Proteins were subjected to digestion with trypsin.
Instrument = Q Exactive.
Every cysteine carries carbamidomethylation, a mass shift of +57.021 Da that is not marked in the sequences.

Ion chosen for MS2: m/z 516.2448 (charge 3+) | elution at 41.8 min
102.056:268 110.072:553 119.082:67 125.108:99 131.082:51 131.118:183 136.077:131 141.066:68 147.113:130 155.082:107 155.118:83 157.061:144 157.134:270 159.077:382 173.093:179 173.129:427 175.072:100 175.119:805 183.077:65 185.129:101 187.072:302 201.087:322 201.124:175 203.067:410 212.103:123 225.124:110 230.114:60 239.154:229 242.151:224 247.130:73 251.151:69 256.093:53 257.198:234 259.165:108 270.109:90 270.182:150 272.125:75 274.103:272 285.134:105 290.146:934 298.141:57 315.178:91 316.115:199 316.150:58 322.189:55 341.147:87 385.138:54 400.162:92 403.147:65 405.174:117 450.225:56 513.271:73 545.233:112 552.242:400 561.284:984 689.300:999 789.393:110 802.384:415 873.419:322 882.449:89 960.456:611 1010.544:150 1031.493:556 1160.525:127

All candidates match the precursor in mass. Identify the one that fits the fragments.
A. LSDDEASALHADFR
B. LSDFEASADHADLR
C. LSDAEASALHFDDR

C, that is, LSDAEASALHFDDR. b and y ions matched: 4 for A, 3 for B and 12 for C.

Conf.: confident
Matched peaks:
  175.119 y1
  290.146 y2
  405.174 y3
  552.242 y4
  689.300 y5
  802.384 y6
  873.419 y7
  960.456 y8
  1031.493 y9
  1160.525 y10
  201.124 b2
  316.150 b3
  298.141 b3-18
  173.129 a2
  131.082 int AS-28
  141.066 int AS-18
  157.134 int AL-28
  159.077 int AS
  173.093 int AE-28
  175.072 int SD-28
  183.077 int AE-18
  185.129 int AL
  187.072 int DA
  201.087 int AE
  203.067 int SD
  212.103 int ASA-18
  230.114 int ASA
  251.151 int LH
  256.093 int SDA-18
  272.125 int AEA
  274.103 int SDA
  285.134 int HF
  316.115 int DAE
  322.189 int ALH
  400.162 int HFD
  403.147 int SDAE
  102.056 Imm-E
  110.072 Imm-H